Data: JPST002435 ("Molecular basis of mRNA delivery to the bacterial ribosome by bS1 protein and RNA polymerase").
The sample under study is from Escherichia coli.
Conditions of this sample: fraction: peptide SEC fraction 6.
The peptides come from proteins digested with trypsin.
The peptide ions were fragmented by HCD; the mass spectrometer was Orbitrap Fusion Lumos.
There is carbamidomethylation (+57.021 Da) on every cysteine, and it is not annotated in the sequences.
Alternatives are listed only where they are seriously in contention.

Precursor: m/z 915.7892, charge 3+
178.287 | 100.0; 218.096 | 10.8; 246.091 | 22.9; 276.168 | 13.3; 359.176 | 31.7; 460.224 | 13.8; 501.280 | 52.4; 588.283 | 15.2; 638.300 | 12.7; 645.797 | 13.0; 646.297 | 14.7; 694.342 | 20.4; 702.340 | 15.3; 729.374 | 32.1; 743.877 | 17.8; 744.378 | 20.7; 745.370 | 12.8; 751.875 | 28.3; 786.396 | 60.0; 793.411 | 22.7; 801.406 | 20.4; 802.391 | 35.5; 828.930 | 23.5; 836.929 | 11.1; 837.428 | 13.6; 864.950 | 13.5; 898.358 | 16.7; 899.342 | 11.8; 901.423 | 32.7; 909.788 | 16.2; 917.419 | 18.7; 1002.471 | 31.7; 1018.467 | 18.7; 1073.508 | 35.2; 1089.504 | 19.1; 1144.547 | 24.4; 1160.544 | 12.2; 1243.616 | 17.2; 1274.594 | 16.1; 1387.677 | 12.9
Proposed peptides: {"NMITGAAQM(ox)DGAILVVAATDGPMPQTR": 0.95}
Theoretical neutral mass: 2744.3296 Da
Explained intensity: 44%
Bonds covered: 13 of 26
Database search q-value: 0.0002
Protein: Elongation factor Tu (tufA, P0A6N3)
Taxon: Escherichia coli
Precursor neutral mass: 2744.346 Da
Residues whose order the peaks leave open: N1-M2, G5-A6, A7-V15, P22-M23, P24-Q25, T26-R27
Ion assignments:
y2+: 276.168
y4+: 501.280
y6+: 729.374
y7+: 786.396
y8+: 901.423
y9+: 1002.471
y10+: 1073.508
y11+: 1144.547
y12+: 1243.616
b2+: 246.091
b3+: 359.176
b4+: 460.224
b6+: 588.283
a2+: 218.096
prec-H2O+++: 909.788